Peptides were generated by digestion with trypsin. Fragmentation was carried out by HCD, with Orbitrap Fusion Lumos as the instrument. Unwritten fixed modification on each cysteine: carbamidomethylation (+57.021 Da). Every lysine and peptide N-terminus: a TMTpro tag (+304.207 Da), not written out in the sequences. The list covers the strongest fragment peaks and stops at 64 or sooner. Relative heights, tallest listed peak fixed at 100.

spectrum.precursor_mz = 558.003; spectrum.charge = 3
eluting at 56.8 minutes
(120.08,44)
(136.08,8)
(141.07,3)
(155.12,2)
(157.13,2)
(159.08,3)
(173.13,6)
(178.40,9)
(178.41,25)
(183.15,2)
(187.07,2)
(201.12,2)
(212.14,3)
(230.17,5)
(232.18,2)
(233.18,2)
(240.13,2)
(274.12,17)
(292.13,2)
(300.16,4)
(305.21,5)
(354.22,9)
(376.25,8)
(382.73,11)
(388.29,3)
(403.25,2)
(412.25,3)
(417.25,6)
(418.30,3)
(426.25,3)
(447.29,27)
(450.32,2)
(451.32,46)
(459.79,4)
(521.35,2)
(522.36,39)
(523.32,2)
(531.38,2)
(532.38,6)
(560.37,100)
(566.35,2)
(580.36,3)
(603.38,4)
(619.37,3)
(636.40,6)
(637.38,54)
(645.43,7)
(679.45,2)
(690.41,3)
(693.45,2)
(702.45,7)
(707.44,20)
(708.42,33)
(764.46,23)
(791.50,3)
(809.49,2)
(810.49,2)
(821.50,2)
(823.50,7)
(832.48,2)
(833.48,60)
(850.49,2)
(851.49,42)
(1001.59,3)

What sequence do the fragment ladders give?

The uncharged mass of the precursor at m/z 558.003 (3+) is 1670.987 Da.

The y ions, taken from the C-terminus, build up from water plus a proton (19.018):
y1 451.32: +432.30 = K(+304.21)
y2 522.36: +71.04 = A
y3 637.38: +115.02 = D
y4 708.42: +71.04 = A
y5 821.50: +113.08 = L/I
The last y ion falls 850.49 short of MH+, which corresponds to an unread stretch

The b series is read from the N-terminus and starts from a proton (1.007):
b1 376.25: +375.24 = A with the terminal +304.21
b2 447.29: +71.04 = A
b3 560.37: +113.08 = L/I
b4 707.44: +147.07 = F
b5 764.46: +57.02 = G
b6 851.49: +87.03 = S

The match is AALFGSLADAK (calculated mass 1670.985 Da). The ladders do not distinguish L from I.

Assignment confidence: 0.99
What each peak is: y1 at 451.32, y2 at 522.36, y3 at 637.38, y4 at 708.42, y5 at 821.50, b1 at 376.25, b2 at 447.29, b3 at 560.37, b4 at 707.44, b5 at 764.46, b6 at 851.49, y3-H2O at 619.37, y4-H2O at 690.41, b6-H2O at 833.48, a3 at 532.38, a4 at 679.45, a6 at 823.50, internal AD-CO at 159.08, internal SL-CO at 173.13, internal AD at 187.07, internal SL at 201.12, internal FGS-H2O at 274.12, internal FGS at 292.13, internal LAD at 300.16, F immonium at 120.08, whole tag at 305.21